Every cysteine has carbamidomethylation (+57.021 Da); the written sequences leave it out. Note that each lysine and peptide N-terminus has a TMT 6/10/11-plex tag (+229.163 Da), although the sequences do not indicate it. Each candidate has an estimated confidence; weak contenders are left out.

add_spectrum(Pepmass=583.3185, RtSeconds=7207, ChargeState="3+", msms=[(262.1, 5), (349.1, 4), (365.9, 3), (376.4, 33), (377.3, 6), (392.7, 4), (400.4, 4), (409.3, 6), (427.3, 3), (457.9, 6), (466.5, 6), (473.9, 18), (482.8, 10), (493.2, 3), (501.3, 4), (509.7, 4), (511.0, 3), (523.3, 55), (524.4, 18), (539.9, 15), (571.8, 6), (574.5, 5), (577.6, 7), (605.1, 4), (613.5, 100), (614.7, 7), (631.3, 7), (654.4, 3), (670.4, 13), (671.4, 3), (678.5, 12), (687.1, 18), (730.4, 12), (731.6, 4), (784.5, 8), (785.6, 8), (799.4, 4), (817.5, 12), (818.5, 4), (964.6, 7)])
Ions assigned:
y1+: 376.4
y2+: 523.3
y3+: 670.4
y4+: 784.5
y4++: 392.7
y5++: 466.5
y6++: 509.7
b4+: 631.3
b5+: 730.4
b5++: 365.9
b6+: 817.5
b6++: 409.3
b7+: 964.6
b7++: 482.8
b8++: 539.9
b9++: 613.5
b10++: 687.1
b6-H2O+: 799.4
b6-H2O++: 400.4
b7-H2O++: 473.9
y1+ iso1: 377.3
y2+ iso1: 524.4
y3+ iso1: 671.4
b5+ iso1: 731.6
b6+ iso1: 818.5
Peptide candidates:
* AESNVSFNFFK | 99%
Chemical formula: C76[13C]8H124N16[15N]2O22 | Calculated monoisotopic mass: 1746.9347 Da | Precursor mass error: -0.6 ppm | Share of listed intensity explained: 83% | Backbone bonds with an ion: 7 of 10 | Measured neutral mass: 1746.934 Da

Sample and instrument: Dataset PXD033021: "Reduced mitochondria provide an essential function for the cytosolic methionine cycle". Sample origin: Paratrimastix pyriformis. Experimental condition: material: cells; tmt channels: differential centrifugation subcellular fractions (LOPIT). Digestion was done with trypsin. MS/MS on Orbitrap Fusion, fragmentation by CID. Fragment tolerance: 0.5 m/z.